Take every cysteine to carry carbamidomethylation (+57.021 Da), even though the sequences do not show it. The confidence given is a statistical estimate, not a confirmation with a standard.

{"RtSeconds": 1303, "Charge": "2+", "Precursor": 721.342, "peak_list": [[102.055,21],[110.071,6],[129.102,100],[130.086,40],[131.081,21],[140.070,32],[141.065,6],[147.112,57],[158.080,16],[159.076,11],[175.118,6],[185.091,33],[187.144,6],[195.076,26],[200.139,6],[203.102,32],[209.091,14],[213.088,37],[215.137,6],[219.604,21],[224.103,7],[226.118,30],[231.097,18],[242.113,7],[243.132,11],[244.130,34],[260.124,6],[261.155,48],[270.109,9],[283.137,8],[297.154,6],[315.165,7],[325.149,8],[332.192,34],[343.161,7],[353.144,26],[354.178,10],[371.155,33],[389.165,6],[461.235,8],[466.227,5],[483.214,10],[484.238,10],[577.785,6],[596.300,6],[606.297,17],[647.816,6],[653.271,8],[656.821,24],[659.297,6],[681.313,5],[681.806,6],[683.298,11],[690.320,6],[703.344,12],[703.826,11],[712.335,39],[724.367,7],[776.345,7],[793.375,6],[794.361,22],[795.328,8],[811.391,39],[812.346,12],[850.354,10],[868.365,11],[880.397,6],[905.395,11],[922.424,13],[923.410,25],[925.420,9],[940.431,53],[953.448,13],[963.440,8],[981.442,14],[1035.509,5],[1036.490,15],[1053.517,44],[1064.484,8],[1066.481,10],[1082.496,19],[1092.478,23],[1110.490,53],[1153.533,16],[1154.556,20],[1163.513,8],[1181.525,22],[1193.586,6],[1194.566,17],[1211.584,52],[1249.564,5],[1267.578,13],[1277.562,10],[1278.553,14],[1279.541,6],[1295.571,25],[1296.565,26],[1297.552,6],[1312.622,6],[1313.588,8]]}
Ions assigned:
102.06: a_1
129.10: y_1-18
130.09: y_1-17
131.08: internal TG-28
141.07: internal TG-18
147.11: y_1
159.08: internal TG
187.14: internal TL-28
203.10: a_2
213.09: b_2-18
215.14: internal TL
231.10: b_2
243.13: internal LE
244.13: y_2-17
260.12: a_3
261.16: y_2
270.11: b_3-18
315.17: y_3-17
332.19: y_3
371.16: b_4-18
389.17: b_4
461.24: y_4
484.24: b_5-18
577.79: y_10^2+
606.30: y_11^2+
647.82: y_12-18^2+
653.27: b_6
656.82: y_12^2+
712.34: precursor-18^2+
850.35: b_8-18
868.37: b_8
922.42: y_8-18
923.41: y_8-17
940.43: y_8
953.45: a_9
963.44: b_9-18
981.44: b_9
1035.51: y_9-18
1036.49: y_9-17
1053.52: y_9
1082.50: a_10
1092.48: b_10-18
1110.49: b_10
1153.53: a_11
1154.56: y_10
1163.51: b_11-18
1181.53: b_11
1193.59: y_11-18
1194.57: y_11-17
1211.58: y_11
1267.58: a_12
1277.56: b_12-18
1278.55: b_12-17
1295.57: b_12
1296.57: b_12 isotope
1312.62: y_12
Proposed sequence: ETGTLESQLEANK + a sodium ion in place of a proton (+21.982 Da) (site open), probability 90%

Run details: The digestion used trypsin. The mass spectrometer used was Q Exactive HF, with HCD as the fragmentation method.